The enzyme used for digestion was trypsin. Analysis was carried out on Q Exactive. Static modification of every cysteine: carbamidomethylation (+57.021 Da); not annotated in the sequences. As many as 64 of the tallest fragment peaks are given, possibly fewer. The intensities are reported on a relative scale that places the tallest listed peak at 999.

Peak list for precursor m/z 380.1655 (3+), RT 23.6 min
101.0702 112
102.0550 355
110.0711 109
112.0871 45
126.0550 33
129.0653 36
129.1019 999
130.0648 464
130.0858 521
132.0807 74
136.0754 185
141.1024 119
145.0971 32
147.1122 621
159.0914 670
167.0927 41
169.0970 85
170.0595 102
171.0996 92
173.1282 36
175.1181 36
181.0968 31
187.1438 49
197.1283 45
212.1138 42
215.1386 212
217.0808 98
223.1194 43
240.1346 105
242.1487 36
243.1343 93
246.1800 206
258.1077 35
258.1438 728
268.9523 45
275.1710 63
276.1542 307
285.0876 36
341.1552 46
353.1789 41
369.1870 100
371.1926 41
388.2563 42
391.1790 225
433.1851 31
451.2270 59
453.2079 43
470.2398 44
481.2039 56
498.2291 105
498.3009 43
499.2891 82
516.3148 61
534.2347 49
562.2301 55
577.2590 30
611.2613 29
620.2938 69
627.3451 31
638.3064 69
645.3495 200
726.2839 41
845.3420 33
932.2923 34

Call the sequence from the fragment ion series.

The precursor has m/z 380.1655 and charge 3+, which gives a neutral mass of 1137.475 Da.

y fragments, read from the C-terminus, starting with one water and one proton (19.018):
y1 147.1122: +128.0944 = K
y2 276.1542: +129.0420 = E
y3 391.1790: +115.0248 = D
y4 577.2590: +186.0800 = W
How far from the last y ion to MH+? 561.22 = a stretch that the mass alone does not identify

b ions read from the N-terminal end; the starting point is a proton (1.007):
b(n) 433.1851: +432.1778 = a stretch that the mass alone does not identify
b(n) 562.2301: +129.0450 = E

What the steps support is [432.1778]EWDEK; they leave the rest open.

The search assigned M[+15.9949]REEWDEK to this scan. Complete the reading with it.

432.1778 = M[+15.9949]RE (calculated 432.179)
The whole peptide comes to 1137.476 Da, against 1137.475 measured.

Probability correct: 0.99
Identified fragments: 102.0550: imm. E, 112.0871: imm. R-NH3, 129.1019: y1-H2O, 130.0858: y1-NH3, 147.1122: y1, 159.0914: imm. W, 258.1438: y2-H2O, 276.1542: y2, 369.1870: b3-CH4SO, 391.1790: y3, 433.1851: b3, 498.2291: b4-CH4SO, 534.2347: a4, 562.2301: b4, 577.2590: y4